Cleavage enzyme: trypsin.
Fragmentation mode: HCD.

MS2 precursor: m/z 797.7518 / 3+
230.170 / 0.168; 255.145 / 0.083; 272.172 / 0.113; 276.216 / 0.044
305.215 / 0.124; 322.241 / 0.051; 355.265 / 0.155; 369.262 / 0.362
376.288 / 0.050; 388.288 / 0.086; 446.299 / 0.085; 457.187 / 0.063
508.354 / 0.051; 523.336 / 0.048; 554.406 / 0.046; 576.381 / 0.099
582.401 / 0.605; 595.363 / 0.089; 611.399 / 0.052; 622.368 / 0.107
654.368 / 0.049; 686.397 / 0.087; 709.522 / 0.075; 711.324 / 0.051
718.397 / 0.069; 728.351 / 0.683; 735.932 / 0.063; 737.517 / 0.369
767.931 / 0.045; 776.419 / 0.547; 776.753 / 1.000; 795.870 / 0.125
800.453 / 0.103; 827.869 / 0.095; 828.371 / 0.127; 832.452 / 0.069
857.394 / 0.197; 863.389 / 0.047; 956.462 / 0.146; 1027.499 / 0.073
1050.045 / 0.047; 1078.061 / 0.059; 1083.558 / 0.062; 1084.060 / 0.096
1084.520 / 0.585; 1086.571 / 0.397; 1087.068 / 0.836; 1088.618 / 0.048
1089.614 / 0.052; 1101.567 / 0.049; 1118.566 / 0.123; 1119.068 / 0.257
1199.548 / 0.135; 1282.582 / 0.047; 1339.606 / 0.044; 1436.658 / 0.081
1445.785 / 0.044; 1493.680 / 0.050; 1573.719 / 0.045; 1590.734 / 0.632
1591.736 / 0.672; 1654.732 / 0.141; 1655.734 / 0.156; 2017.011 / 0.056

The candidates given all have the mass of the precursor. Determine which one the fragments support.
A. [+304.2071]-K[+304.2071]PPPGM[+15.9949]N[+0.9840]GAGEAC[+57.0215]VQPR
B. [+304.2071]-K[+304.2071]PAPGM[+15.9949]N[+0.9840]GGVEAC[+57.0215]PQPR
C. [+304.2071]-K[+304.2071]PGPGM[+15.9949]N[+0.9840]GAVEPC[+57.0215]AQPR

[+304.2071]-K[+304.2071]PGPGM[+15.9949]N[+0.9840]GAVEPC[+57.0215]AQPR, labeled C. Number of matched b and y ions: 5 for A, 11 for B and 17 for C.

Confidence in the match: good
Lower-ranked matches: [+304.2071]-K[+304.2071]PGP[+15.9949]GMN[+0.9840]GAVEPC[+57.0215]AQPR (speculative)
Identified fragments for the leading candidate: 272.172 [y(2)]; 728.351 [y(6)]; 857.394 [y(7)]; 956.462 [y(8)]; 1027.499 [y(9)]; 1084.520 [y(10)]; 1199.548 [y(11)]; 1654.732 [y(16)]; 827.869 [y(16)^2+]; 737.517 [b(1)]; 369.262 [b(1)^2+]; 446.299 [b(3)^2+]; 523.336 [b(5)^2+]; 654.368 [b(7)^2+]; 718.397 [b(9)^2+]; 767.931 [b(10)^2+]; 832.452 [b(11)^2+]; 255.145 [y(2)-NH3]; 711.324 [y(6)-NH3]; 1282.582 [y(12)-CH4SO]; 1339.606 [y(13)-CH4SO]; 1436.658 [y(14)-CH4SO]; 1493.680 [y(15)-CH4SO]; 1590.734 [y(16)-CH4SO]; 795.870 [y(16)-CH4SO^2+]; 709.522 [a(1)]; 776.419 [prec-CH4SO^3+]; 457.187 [int(PC[+57.0215]AQ)]; 305.215 [tag ion]; 776.753 [prec-CH4SO^3+ isotope]; 828.371 [y(16)^2+ isotope]; 1591.736 [y(16)-CH4SO isotope]; 1655.734 [y(16) isotope]